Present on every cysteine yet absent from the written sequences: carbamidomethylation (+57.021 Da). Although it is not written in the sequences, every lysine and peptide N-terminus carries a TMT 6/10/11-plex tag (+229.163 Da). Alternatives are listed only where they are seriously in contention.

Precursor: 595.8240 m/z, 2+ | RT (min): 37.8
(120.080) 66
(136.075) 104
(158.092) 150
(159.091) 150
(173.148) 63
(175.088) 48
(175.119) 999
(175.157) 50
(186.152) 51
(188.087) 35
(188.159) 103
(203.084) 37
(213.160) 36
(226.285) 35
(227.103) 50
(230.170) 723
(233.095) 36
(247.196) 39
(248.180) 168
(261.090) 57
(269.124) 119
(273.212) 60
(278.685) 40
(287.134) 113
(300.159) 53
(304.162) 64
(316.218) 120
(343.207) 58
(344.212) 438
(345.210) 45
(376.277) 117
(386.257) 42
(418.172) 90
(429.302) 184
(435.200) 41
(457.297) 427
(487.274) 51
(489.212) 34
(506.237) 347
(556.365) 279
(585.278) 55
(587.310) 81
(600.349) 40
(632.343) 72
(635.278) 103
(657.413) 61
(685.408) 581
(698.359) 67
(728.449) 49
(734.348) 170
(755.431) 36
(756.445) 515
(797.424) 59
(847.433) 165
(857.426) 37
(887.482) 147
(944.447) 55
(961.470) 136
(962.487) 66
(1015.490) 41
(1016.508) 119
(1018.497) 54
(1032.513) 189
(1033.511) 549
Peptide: NIVEAMER (confidence 0.99)
PTMs: only the fixed ones
Elemental formula: C47[13C]4H88N13[15N]O16S
Calculated monoisotopic mass: 1189.6328 Da
Protein match: Peptidyl-prolyl cis-trans isomerase A (PPIA, P62937)
Location: 137-144
Precursor neutral mass: 1189.633 Da
Stretches of unproven order: none
Assignments:
(120.080) 66 (?)
(136.075) 104 (?)
(158.092) 150 (y1-NH3)
(159.091) 150 (?)
(173.148) 63 (?)
(175.088) 48 (internal AM-CO)
(175.119) 999 (y1)
(175.157) 50 (?)
(186.152) 51 (?)
(188.087) 35 (?)
(188.159) 103 (?)
(203.084) 37 (internal AM)
(213.160) 36 (internal IV)
(226.285) 35 (?)
(227.103) 50 (?)
(230.170) 723 (intact tag)
(233.095) 36 (internal ME-CO)
(247.196) 39 (?)
(248.180) 168 (?)
(261.090) 57 (internal ME)
(269.124) 119 (?)
(273.212) 60 (?)
(278.685) 40 (?)
(287.134) 113 (y2-NH3)
(300.159) 53 (?)
(304.162) 64 (y2)
(316.218) 120 (a1)
(343.207) 58 (?)
(344.212) 438 (b1)
(345.210) 45 (?)
(376.277) 117 (?)
(386.257) 42 (?)
(418.172) 90 (y3-NH3)
(429.302) 184 (a2)
(435.200) 41 (y3)
(457.297) 427 (b2)
(487.274) 51 (?)
(489.212) 34 (y4-NH3)
(506.237) 347 (y4)
(556.365) 279 (b3)
(585.278) 55 (?)
(587.310) 81 (precursor-NH3^2)
(600.349) 40 (?)
(632.343) 72 (?)
(635.278) 103 (y5)
(657.413) 61 (a4)
(685.408) 581 (b4)
(698.359) 67 (?)
(728.449) 49 (a5)
(734.348) 170 (y6)
(755.431) 36 (?)
(756.445) 515 (b5)
(797.424) 59 (?)
(847.433) 165 (y7)
(857.426) 37 (?)
(887.482) 147 (b6)
(944.447) 55 (?)
(961.470) 136 (?)
(962.487) 66 (?)
(1015.490) 41 (?)
(1016.508) 119 (?)
(1018.497) 54 (?)
(1032.513) 189 (?)
(1033.511) 549 (?)

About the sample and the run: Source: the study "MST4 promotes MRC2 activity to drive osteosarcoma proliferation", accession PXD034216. The sample originates from Homo sapiens. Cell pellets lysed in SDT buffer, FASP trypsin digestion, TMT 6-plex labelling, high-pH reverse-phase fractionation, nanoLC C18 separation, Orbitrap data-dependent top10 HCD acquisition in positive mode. The sample: strain: SaOS-2; material: osteosarcoma cells; tmt mix: MST4 overexpression and empty vector control, three replicates each. Proteolysis: trypsin. Fragmentation by HCD; spectra measured on Orbitrap Fusion.